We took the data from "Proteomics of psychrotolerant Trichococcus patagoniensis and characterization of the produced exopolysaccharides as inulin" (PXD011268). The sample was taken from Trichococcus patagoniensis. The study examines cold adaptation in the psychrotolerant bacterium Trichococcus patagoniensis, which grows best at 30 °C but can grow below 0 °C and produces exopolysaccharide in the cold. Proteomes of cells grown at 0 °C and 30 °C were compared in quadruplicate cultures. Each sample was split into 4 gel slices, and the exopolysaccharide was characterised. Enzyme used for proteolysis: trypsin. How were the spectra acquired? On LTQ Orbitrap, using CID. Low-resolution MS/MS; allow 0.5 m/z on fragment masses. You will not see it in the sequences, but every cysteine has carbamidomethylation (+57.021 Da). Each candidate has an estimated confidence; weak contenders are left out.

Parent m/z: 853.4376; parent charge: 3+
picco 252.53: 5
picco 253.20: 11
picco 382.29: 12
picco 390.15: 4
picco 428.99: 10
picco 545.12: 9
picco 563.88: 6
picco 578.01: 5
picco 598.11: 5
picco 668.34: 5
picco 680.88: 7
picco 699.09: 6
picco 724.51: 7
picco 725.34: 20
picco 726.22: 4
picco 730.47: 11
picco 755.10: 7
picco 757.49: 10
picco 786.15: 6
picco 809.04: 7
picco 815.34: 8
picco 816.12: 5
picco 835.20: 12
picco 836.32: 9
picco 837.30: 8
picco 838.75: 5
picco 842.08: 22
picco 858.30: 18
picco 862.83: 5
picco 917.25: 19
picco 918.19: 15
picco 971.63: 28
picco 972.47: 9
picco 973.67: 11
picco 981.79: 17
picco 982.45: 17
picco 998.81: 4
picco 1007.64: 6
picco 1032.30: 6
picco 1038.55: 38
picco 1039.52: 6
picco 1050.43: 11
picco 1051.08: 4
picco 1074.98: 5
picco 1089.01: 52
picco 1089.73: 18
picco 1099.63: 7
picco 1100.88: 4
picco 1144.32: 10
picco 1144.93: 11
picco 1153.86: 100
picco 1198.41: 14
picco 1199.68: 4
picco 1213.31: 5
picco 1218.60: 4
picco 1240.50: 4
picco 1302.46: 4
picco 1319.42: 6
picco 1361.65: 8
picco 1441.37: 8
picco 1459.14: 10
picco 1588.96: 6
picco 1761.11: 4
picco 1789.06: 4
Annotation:
  253.20 b2
  382.29 b3
  545.12 y4
  680.88 b11^2
  725.34 b6
  726.22 b6 13C
  730.47 b12^2
  755.10 y12^2
  815.34 y20^3
  842.08 b14-18^2
  858.30 y7
  917.25 y15^2
  971.63 y8
  972.47 y8 13C
  981.79 y16^2
  1007.64 b17^2
  1038.55 y17^2
  1050.43 b9
  1089.01 y18^2
  1099.63 y9
  1144.93 y19-18^2 or y19-17^2
  1153.86 y19^2
Call: DHETLEPVEYFVKLPTDIQER
Assignment confidence: very strong
Lower-ranked matches: nothing close
Modifications: none | Elemental formula: C115H176N28O38 | Precursor mass error: +8.2 ppm | Matched intensity: 59% | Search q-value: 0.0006 | Organism: Trichococcus patagoniensis